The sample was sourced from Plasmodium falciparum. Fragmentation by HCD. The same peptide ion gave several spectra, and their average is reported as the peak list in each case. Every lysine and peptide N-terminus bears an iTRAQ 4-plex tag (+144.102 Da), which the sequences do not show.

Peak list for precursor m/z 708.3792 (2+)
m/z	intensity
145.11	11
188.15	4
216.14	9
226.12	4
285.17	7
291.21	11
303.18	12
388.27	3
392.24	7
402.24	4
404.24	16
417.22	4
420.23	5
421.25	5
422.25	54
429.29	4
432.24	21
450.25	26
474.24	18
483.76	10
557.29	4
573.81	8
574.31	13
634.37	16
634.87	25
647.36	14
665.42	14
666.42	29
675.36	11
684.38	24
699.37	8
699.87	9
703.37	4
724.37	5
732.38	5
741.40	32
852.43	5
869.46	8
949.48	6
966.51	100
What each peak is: y4 at 417.22, y5 +G at 474.24, y7 +PI at 684.38, y8 +G at 741.40, y9 +Q at 869.46, y10 +P at 966.51, y10++ at 483.76, y11++ +F at 557.29, b1 +A at 216.14, b2 +S at 303.18, b3 +F at 450.25, b5 +PQ at 675.36, b6 +G at 732.38, y8-NH3 at 724.37, y9-NH3 at 852.43, y10-NH3 at 949.48, b2-H2O at 285.17, b3-H2O at 432.24, a3 at 422.25, a5 at 647.36, prec-H2O++ at 699.37, prec-NH3++ at 699.87, internal-PQ at 226.12, whole tag at 145.11
Candidates: {"ASFPQGPIGGANR": "99%"}
Modifications: only the fixed ones; Residues whose order the peaks leave open: P7-I8, G10-R13